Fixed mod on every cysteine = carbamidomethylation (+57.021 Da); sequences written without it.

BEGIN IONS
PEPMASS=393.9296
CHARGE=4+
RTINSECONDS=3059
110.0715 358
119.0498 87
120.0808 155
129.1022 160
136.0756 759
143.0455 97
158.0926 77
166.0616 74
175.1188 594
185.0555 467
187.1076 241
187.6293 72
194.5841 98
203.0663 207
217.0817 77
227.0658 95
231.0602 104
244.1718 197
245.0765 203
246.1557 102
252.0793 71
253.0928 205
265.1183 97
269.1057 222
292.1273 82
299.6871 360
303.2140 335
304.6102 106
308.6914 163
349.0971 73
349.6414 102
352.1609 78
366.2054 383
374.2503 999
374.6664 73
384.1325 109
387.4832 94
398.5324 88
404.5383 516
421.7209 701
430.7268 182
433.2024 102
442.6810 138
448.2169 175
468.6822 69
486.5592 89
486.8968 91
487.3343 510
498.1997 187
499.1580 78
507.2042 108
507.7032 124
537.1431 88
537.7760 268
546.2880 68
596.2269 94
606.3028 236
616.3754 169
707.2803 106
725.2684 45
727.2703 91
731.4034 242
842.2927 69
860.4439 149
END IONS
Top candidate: DDMHDVEDELAKR
How sure: very strong, 99%
Mods: none | Formula: C63H101N19O26S | Calculated monoisotopic mass: 1571.6886 Da | Error: +0.4 ppm | Bond coverage: 11 of 12 | From protein: Gamma-adducin (ADD3, Q9UEY8) | Organism: Homo sapiens | Observed mass: 1571.689 Da | Order not shown by the fragments: D5-V6
Assigned peaks:
imm(H)	110.0715
y1-NH3	158.0926
y1	175.1188
y3²⁺	187.6293
a2	203.0663
ED-CO internal	217.0817
ED-H2O internal	227.0658
b2	231.0602
y4²⁺	244.1718
ED internal	245.0765
HD internal	253.0928
MH internal	269.1057
y5-H2O²⁺	299.6871
y2	303.2140
y5²⁺	308.6914
HDV internal	352.1609
y6²⁺	366.2054
y3	374.2503
DMH internal	384.1325
y10³⁺	404.5383
y7-H2O²⁺	421.7209
y7²⁺	430.7268
y11³⁺	448.2169
y12³⁺	486.5592
y12³⁺ isotope	486.8968
y4	487.3343
b4	499.1580
y9²⁺	537.7760
y10²⁺	606.3028
y5	616.3754
y6	731.4034
b7	842.2927
y7	860.4439

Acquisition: The biological material was derived from Homo sapiens. Sample details: strain: LoVo. The peptides result from digestion with trypsin. Fragmentation = HCD.